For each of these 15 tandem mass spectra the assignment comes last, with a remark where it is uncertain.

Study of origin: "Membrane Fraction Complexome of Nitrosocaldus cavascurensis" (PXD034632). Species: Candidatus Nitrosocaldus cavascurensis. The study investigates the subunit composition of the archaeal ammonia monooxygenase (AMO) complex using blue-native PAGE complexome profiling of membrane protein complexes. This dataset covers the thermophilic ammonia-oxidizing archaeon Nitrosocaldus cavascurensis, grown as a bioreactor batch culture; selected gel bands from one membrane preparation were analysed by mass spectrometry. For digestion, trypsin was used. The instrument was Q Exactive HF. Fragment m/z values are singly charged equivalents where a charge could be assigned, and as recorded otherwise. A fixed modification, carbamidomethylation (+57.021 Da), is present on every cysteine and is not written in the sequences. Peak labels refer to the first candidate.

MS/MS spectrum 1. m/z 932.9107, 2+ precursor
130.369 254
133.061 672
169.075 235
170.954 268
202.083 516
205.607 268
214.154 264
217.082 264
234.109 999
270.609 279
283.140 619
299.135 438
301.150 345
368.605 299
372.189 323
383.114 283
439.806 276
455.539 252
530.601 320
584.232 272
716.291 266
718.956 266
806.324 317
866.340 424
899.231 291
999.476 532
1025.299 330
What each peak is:
| m/z | ion |
|---|---|
| 133.061 | y1 |
| 202.083 | b2 |
| 217.082 | y2-NH3 |
| 234.109 | y2 |
| 283.140 | b3-H2O |
| 301.150 | b3 |
| 372.189 | b4 |
| 584.232 | b6-H2O |
| 999.476 | b10 |
Top candidate: NSVADDGINIADGSSGGTTN
Probability: 0.90

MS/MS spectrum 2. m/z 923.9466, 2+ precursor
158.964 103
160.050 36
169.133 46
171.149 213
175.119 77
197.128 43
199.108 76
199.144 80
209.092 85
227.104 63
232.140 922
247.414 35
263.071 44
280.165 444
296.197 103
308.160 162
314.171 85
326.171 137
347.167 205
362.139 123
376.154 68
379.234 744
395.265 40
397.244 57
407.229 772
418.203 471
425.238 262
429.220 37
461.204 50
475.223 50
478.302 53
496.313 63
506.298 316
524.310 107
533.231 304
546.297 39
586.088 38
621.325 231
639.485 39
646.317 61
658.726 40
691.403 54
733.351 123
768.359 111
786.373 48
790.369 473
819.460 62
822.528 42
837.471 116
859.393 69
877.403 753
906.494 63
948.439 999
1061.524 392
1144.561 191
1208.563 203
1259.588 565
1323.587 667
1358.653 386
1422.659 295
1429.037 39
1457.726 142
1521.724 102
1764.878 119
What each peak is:
| m/z | ion |
|---|---|
| 169.133 | internal PV-CO |
| 171.149 | internal VV-CO |
| 175.119 | y1 |
| 197.128 | internal PV |
| 199.108 | a2 |
| 199.144 | internal VV |
| 209.092 | b2-H2O |
| 227.104 | b2 |
| 232.140 | y2 |
| 263.071 | internal DM(+15.99) |
| 296.197 | internal PVV |
| 308.160 | b3-H2O |
| 314.171 | internal VVD |
| 326.171 | b3 |
| 347.167 | y3 |
| 362.139 | internal VDM(+15.99) |
| 376.154 | internal DM(+15.99)L |
| 395.265 | internal PVVV |
| 397.244 | a4 |
| 407.229 | b4-H2O |
| 418.203 | y4 |
| 425.238 | b4 |
| 461.204 | internal VVDM(+15.99) |
| 475.223 | internal VDM(+15.99)L |
| 496.313 | a5 |
| 506.298 | b5-H2O |
| 524.310 | b5 |
| 533.231 | y5 |
| 621.325 | b6-H2O |
| 646.317 | y6 |
| 733.351 | y7 |
| 768.359 | b7-H2O |
| 786.373 | b7 |
| 790.369 | y8 |
| 859.393 | y9-H2O |
| 877.403 | y9 |
| 906.494 | b9-CH4SO |
| 948.439 | y10 |
| 1061.524 | y11 |
| 1144.561 | y12-CH4SO |
| 1208.563 | y12 |
| 1259.588 | y13-CH4SO |
| 1323.587 | y13 |
| 1358.653 | y14-CH4SO |
| 1422.659 | y14 |
| 1457.726 | y15-CH4SO |
| 1521.724 | y15 |
Top candidate: EPVVVDM(+15.99)LASGSIDAN(+0.98)GR
Probability: 0.99

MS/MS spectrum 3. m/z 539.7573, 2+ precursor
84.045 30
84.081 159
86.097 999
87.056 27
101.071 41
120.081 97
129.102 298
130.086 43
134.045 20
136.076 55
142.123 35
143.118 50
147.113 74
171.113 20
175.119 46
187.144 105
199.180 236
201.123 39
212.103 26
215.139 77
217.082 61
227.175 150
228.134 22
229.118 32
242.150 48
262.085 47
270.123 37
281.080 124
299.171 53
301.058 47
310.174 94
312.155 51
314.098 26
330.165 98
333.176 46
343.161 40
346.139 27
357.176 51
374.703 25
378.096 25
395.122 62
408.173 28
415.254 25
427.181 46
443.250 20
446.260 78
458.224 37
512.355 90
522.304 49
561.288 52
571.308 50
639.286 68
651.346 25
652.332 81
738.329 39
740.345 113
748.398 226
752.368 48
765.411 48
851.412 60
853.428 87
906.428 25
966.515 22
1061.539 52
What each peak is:
| m/z | ion |
|---|---|
| 84.045 | Imm-Q-NH3 |
| 86.097 | Imm-L/I |
| 87.056 | Imm-N |
| 101.071 | Imm-Q |
| 134.045 | y1 |
| 187.144 | a2 |
| 215.139 | b2 |
| 217.082 | y2-CH4SO |
| 281.080 | y2 |
| 312.155 | b3-H2O |
| 330.165 | b3 |
| 357.176 | internal DLQ |
| 378.096 | y3-NH3 |
| 395.122 | y3 |
| 415.254 | a4 |
| 443.250 | b4 |
| 458.224 | internal TDLQ |
| 571.308 | b5 |
Top candidate: ITDLQLNM(+15.99)D
Probability: 0.95

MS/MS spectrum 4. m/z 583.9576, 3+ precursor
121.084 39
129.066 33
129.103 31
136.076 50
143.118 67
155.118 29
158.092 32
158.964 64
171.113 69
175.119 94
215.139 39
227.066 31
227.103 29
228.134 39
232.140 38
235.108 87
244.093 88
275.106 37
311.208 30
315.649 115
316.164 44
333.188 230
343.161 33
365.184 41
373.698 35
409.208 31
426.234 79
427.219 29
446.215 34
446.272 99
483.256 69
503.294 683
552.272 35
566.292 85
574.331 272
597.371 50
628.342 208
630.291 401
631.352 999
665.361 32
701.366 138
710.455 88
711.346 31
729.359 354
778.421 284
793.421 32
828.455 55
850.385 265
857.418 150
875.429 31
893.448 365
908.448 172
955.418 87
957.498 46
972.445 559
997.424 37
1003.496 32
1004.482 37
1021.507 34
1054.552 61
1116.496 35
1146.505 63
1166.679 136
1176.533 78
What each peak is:
| m/z | ion |
|---|---|
| 129.066 | internal GA |
| 143.118 | internal GI-CO |
| 155.118 | b1 |
| 158.092 | y1-NH3 |
| 171.113 | internal GI |
| 175.119 | y1 |
| 215.139 | internal IT |
| 228.134 | internal VQ |
| 232.140 | y2 |
| 244.093 | internal QD |
| 311.208 | b3 |
| 315.649 | b6^2 |
| 316.164 | y3-NH3 |
| 333.188 | y3 |
| 343.161 | internal VQD |
| 365.184 | b7^2 |
| 409.208 | b4-NH3 |
| 426.234 | b4 |
| 446.272 | y4 |
| 483.256 | b5 |
| 503.294 | y5 |
| 552.272 | y11-NH3^2 |
| 566.292 | b6-CH4SO |
| 574.331 | y6 |
| 630.291 | b6 |
| 631.352 | y7 |
| 665.361 | b7-CH4SO |
| 701.366 | a7 |
| 711.346 | b7-H2O |
| 729.359 | b7 |
| 778.421 | y8 |
| 793.421 | b8-CH4SO |
| 857.418 | b8 |
| 875.429 | y9-H2O |
| 893.448 | y9 |
| 908.448 | b9-CH4SO |
| 955.418 | b9-NH3 |
| 972.445 | b9 |
| 1003.496 | y10-H2O |
| 1004.482 | y10-NH3 |
| 1021.507 | y10 |
| 1176.533 | b11 |
Top candidate: (+26.02)-KGVDGM(+15.99)VQDFGAGITGR
Probability: 0.85

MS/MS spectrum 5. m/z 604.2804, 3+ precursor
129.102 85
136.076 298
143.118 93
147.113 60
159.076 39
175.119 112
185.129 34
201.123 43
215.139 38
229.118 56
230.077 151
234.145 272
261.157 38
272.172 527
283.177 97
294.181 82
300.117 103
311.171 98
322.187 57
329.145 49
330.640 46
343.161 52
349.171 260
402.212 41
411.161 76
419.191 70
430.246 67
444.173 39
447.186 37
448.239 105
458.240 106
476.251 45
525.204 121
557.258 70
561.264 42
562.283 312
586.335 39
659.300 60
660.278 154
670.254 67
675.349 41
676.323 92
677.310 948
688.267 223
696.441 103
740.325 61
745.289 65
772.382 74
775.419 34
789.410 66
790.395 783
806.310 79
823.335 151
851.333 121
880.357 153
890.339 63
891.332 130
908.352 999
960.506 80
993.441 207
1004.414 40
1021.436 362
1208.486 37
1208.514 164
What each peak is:
| m/z | ion |
|---|---|
| 129.102 | y1-H2O |
| 136.076 | Imm-Y |
| 147.113 | y1 |
| 201.123 | internal LN(+0.98)-CO |
| 229.118 | internal LN(+0.98) |
| 230.077 | internal N(+0.98)N |
| 234.145 | y2 |
| 329.145 | internal N(+0.98)NV |
| 343.161 | internal LN(+0.98)N |
| 349.171 | y3 |
| 411.161 | b4 |
| 444.173 | internal N(+0.98)NVD |
| 448.239 | y4 |
| 525.204 | b5 |
| 562.283 | y5 |
| 659.300 | y6-H2O |
| 660.278 | y6-NH3 |
| 670.254 | b6-H2O |
| 677.310 | y6 |
| 688.267 | b6 |
| 772.382 | y7-H2O |
| 790.395 | y7 |
| 823.335 | a7 |
| 851.333 | b7 |
| 880.357 | a8 |
| 890.339 | b8-H2O |
| 891.332 | b8-NH3 |
| 908.352 | b8 |
| 960.506 | y9 |
| 993.441 | a9 |
| 1004.414 | b9-NH3 |
| 1021.436 | b9 |
Top candidate: SDAHNYYGILN(+0.98)NVDSK
Probability: 0.90
Runners-up: SDAHNYYGILNN(+0.98)VDSK, probability 0.05
The site of the modification is ambiguous.

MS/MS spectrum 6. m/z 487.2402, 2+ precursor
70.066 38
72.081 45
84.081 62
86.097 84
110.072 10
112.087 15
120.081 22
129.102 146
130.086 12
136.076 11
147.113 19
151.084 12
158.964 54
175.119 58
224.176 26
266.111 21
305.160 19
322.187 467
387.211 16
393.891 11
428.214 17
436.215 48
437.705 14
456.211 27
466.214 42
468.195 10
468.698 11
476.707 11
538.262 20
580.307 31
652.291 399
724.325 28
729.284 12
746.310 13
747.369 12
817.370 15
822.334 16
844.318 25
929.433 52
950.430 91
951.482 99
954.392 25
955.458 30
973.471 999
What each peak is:
| m/z | ion |
|---|---|
| 72.081 | Imm-V |
| 84.081 | Imm-K-NH3 |
| 112.087 | Imm-R-NH3 |
| 120.081 | Imm-F |
| 175.119 | y1 |
| 305.160 | y2-NH3 |
| 322.187 | y2 |
| 436.215 | b4 |
| 437.705 | y7^2 |
| 538.262 | y4 |
| 652.291 | b6 |
| 729.284 | y6-NH3 |
| 746.310 | y6 |
| 973.471 | prec |
Top candidate: VKADTDFR with a sodium ion in place of a proton (+21.982 Da); the site is not settled
Probability: 0.90

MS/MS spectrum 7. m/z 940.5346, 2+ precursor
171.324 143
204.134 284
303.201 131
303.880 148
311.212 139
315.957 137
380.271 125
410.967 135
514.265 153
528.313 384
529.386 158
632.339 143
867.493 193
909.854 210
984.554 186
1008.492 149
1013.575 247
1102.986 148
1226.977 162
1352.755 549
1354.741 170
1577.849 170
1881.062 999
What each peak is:
| m/z | ion |
|---|---|
| 204.134 | y2 |
| 303.201 | y3 |
| 528.313 | y5 |
| 867.493 | y8 |
| 1013.575 | b9 |
| 1352.755 | b12 |
| 1577.849 | b14 |
Top candidate: RPTLPAYLTPIEPQVGK
Probability: 0.90

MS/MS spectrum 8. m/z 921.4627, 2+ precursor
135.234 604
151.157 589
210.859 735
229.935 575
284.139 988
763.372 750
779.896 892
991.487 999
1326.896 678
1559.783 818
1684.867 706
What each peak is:
| m/z | ion |
|---|---|
| 284.139 | b2 |
| 763.372 | y6 |
| 779.896 | y14^2 |
| 991.487 | y8 |
Top candidate: PWPGSINVIDATTWER
Probability: 0.60

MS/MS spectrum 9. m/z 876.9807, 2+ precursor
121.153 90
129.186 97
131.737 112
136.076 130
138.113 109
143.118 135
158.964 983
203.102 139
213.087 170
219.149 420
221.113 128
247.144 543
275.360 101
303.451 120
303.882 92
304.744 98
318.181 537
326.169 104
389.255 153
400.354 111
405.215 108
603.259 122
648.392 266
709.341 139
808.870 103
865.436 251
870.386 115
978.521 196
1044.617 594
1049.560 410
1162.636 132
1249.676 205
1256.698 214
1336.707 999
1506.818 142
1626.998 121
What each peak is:
| m/z | ion |
|---|---|
| 136.076 | Imm-Y |
| 203.102 | y2-H2O |
| 213.087 | internal PD |
| 219.149 | a2 |
| 221.113 | y2 |
| 247.144 | b2 |
| 318.181 | b3 |
| 326.169 | internal PDI |
| 405.215 | internal FAVS |
| 709.341 | y6 |
| 865.436 | y7 |
| 978.521 | y8 |
| 1044.617 | b10 |
| 1049.560 | y9 |
| 1162.636 | y10 |
| 1249.676 | y11 |
| 1256.698 | b12 |
| 1336.707 | y12 |
| 1506.818 | y14 |
Top candidate: VFAVSSLALRPDIYTT
Probability: 0.99

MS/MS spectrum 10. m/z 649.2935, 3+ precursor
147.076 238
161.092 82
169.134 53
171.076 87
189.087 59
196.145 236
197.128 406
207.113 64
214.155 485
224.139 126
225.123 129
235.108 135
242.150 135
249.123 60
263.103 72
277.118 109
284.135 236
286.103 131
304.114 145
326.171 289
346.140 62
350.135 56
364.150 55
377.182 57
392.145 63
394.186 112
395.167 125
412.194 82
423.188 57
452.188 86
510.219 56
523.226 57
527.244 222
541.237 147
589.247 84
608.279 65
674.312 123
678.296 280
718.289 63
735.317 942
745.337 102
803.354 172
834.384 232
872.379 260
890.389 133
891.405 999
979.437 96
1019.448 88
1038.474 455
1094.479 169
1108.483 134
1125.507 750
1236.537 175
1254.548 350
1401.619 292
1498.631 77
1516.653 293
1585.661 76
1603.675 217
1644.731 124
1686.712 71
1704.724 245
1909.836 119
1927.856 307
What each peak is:
| m/z | ion |
|---|---|
| 147.076 | y1 |
| 161.092 | internal TS-CO |
| 171.076 | internal TS-H2O |
| 189.087 | internal TS |
| 207.113 | internal SF-CO |
| 214.155 | a2 |
| 224.139 | b2-H2O |
| 225.123 | b2-NH3 |
| 235.108 | internal SF |
| 242.150 | b2 |
| 249.123 | internal FE-CO |
| 263.103 | internal DF |
| 277.118 | internal FE |
| 284.135 | y2 |
| 286.103 | internal TSD-H2O |
| 304.114 | internal TSD |
| 326.171 | b3-NH3 |
| 346.140 | internal FES-H2O |
| 350.135 | internal SDF |
| 364.150 | internal FES |
| 392.145 | internal DFE |
| 394.186 | y3-H2O |
| 395.167 | y3-NH3 |
| 412.194 | y3 |
| 452.188 | internal GHEQ |
| 523.226 | y4-H2O |
| 527.244 | b5-H2O |
| 541.237 | y4 |
| 674.312 | b6-H2O |
| 678.296 | y5 |
| 718.289 | y6-NH3 |
| 735.317 | y6 |
| 803.354 | b7-H2O |
| 834.384 | y7 |
| 890.389 | b8-H2O |
| 891.405 | y8 |
| 1038.474 | y9 |
| 1094.479 | b10-H2O |
| 1108.483 | y10-NH3 |
| 1125.507 | y10 |
| 1236.537 | y11-H2O |
| 1254.548 | y11 |
| 1401.619 | y12 |
| 1498.631 | y13-H2O |
| 1516.653 | y13 |
| 1585.661 | y14-H2O |
| 1603.675 | y14 |
| 1644.731 | b15-H2O |
| 1686.712 | y15-H2O |
| 1704.724 | y15 |
Top candidate: QLTSDFESFGVGHEQHQ
Probability: 0.99

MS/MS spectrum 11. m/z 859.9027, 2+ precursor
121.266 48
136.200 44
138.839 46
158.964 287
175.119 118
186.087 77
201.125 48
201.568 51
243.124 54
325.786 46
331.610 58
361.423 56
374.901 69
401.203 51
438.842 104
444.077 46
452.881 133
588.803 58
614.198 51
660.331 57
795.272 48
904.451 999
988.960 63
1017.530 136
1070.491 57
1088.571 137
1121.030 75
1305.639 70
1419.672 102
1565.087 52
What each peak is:
| m/z | ion |
|---|---|
| 175.119 | y1 |
| 186.087 | b2 |
| 401.203 | internal SEAL |
| 660.331 | y6 |
| 904.451 | y8 |
| 1017.530 | y9 |
| 1088.571 | y10 |
| 1419.672 | y13 |
Top candidate: NANDSEALPFGLAEDR
Probability: 0.90

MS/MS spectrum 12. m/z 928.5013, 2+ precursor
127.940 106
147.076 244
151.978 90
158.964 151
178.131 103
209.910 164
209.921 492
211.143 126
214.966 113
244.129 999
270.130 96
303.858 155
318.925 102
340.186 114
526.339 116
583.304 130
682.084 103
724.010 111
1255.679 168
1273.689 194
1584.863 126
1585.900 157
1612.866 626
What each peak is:
| m/z | ion |
|---|---|
| 147.076 | y1 |
| 211.143 | internal LP |
| 244.129 | y2 |
| 340.186 | internal PIE |
| 583.304 | y5 |
| 1255.679 | b11-H2O |
| 1273.689 | b11 |
| 1584.863 | a14 |
| 1612.866 | b14 |
Top candidate: YPRPTLPAYLTPIEPQ
Probability: 0.60

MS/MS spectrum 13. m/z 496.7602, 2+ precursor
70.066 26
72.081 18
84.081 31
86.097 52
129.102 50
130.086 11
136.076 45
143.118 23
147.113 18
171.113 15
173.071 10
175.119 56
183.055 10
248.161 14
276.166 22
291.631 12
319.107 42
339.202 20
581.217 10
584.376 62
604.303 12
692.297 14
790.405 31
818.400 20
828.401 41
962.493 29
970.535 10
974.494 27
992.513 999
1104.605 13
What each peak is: none made
Top candidate: no reliable match

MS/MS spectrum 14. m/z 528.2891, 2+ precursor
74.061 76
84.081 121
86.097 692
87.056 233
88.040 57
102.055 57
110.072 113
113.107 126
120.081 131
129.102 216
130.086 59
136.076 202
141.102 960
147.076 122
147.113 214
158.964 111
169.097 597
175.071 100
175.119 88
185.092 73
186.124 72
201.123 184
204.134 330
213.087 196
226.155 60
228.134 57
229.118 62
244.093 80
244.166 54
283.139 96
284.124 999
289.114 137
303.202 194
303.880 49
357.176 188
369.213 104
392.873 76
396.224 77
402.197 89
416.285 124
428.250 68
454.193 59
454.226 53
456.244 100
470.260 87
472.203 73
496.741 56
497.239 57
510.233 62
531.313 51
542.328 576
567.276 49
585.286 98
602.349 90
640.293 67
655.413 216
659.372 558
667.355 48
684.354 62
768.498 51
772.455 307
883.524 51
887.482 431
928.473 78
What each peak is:
| m/z | ion |
|---|---|
| 84.081 | Imm-K-NH3 |
| 86.097 | Imm-L/I |
| 88.040 | Imm-D |
| 129.102 | y1-H2O |
| 130.086 | y1-NH3 |
| 141.102 | a2 |
| 147.113 | y1 |
| 169.097 | b2 |
| 186.124 | y2-H2O |
| 201.123 | internal DL-CO |
| 204.134 | y2 |
| 229.118 | internal DL |
| 244.093 | internal GAD |
| 284.124 | b3 |
| 303.202 | y3 |
| 357.176 | internal ADLG |
| 416.285 | y4 |
| 454.226 | b5 |
| 531.313 | y5 |
| 602.349 | y6 |
| 640.293 | b7 |
| 659.372 | y7 |
| 772.455 | y8 |
| 887.482 | y9 |
Top candidate: (+26.02)-AADLGADLVGK
Probability: 0.80

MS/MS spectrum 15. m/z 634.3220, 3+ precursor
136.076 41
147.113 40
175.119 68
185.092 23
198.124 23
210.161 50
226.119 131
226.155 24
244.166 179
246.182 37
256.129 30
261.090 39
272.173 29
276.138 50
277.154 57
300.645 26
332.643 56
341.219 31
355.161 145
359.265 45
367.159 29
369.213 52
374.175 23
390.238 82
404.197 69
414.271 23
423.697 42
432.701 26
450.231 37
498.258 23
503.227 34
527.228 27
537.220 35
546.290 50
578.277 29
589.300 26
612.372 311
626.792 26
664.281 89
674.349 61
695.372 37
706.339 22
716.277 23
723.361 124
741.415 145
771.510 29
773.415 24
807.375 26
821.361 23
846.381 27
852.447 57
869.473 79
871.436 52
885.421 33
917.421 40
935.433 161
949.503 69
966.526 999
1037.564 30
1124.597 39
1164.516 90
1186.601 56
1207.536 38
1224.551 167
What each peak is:
| m/z | ion |
|---|---|
| 147.113 | y1 |
| 198.124 | internal QP-CO |
| 226.119 | internal QP |
| 226.155 | y2-H2O |
| 244.166 | y2 |
| 256.129 | internal SAP |
| 261.090 | internal PM(+31.99) |
| 276.138 | b2 |
| 332.643 | b5^2 |
| 355.161 | internal PQE |
| 369.213 | internal ISAP |
| 374.175 | internal PM(+31.99)I |
| 404.197 | b3 |
| 414.271 | y4 |
| 423.697 | b7-H2O^2 |
| 432.701 | b7^2 |
| 612.372 | y6 |
| 664.281 | b5 |
| 741.415 | y7 |
| 846.381 | b7-H2O |
| 852.447 | y8-NH3 |
| 869.473 | y8 |
| 871.436 | b8-CH4SO |
| 917.421 | b8-H2O |
| 935.433 | b8 |
| 949.503 | y9-NH3 |
| 966.526 | y9 |
| 1037.564 | y10 |
| 1124.597 | y11 |
Top candidate: M(+15.99)KQPM(+31.99)ISAPQEPTGLPK
Probability: 0.90